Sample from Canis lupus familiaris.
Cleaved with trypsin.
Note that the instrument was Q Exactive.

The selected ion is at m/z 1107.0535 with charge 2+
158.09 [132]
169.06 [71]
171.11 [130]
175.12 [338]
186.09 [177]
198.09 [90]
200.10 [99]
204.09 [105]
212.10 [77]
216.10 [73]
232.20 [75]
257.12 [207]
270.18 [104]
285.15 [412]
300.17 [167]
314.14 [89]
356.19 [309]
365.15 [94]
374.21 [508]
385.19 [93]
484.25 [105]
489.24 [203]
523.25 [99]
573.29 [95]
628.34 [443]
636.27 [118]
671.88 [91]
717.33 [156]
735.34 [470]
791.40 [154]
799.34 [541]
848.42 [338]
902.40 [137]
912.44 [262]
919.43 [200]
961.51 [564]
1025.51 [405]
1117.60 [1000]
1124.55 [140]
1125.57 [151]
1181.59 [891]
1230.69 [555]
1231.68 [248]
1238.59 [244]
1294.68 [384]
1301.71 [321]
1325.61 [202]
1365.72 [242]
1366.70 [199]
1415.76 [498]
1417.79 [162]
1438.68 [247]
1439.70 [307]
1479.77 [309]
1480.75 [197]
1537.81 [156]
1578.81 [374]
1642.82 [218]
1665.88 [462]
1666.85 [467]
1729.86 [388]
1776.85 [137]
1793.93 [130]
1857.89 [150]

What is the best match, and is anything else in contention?
1. VANAQSYNALGVLIYM[Oxidation]DQAR [99%]

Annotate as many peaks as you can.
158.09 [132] [y1-NH3]
169.06 [71] [none]
171.11 [130] [b2]
175.12 [338] [y1]
186.09 [177] [none]
198.09 [90] [none]
200.10 [99] [none]
204.09 [105] [none]
212.10 [77] [none]
216.10 [73] [none]
232.20 [75] [none]
257.12 [207] [int(ANA)]
270.18 [104] [int(LGV)]
285.15 [412] [b3]
300.17 [167] [none]
314.14 [89] [int(NAQ)]
356.19 [309] [b4]
365.15 [94] [int(SYN)]
374.21 [508] [y3]
385.19 [93] [none]
484.25 [105] [b5]
489.24 [203] [y4]
523.25 [99] [none]
573.29 [95] [none]
628.34 [443] [none]
636.27 [118] [y5]
671.88 [91] [none]
717.33 [156] [b7-NH3]
735.34 [470] [y6-CH4SO]
791.40 [154] [none]
799.34 [541] [y6]
848.42 [338] [y7-CH4SO]
902.40 [137] [b9-NH3]
912.44 [262] [none]
919.43 [200] [b9]
961.51 [564] [y8-CH4SO]
1025.51 [405] [y8]
1117.60 [1000] [y10-CH4SO]
1124.55 [140] [none]
1125.57 [151] [none]
1181.59 [891] [y10]
1230.69 [555] [none]
1231.68 [248] [none]
1238.59 [244] [none]
1294.68 [384] [y11]
1301.71 [321] [none]
1325.61 [202] [none]
1365.72 [242] [y12]
1366.70 [199] [none]
1415.76 [498] [y13-CH4SO]
1417.79 [162] [none]
1438.68 [247] [none]
1439.70 [307] [none]
1479.77 [309] [y13]
1480.75 [197] [none]
1537.81 [156] [none]
1578.81 [374] [none]
1642.82 [218] [y14]
1665.88 [462] [none]
1666.85 [467] [none]
1729.86 [388] [y15]
1776.85 [137] [none]
1793.93 [130] [none]
1857.89 [150] [y16]

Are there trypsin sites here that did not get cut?
Count: 0.

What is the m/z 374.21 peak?
mz=374.21; ion=y3; description=the last 3 residues (QAR), charge 1+

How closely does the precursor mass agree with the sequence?
Calculated m/z: 1107.0546; error: -1.0 ppm.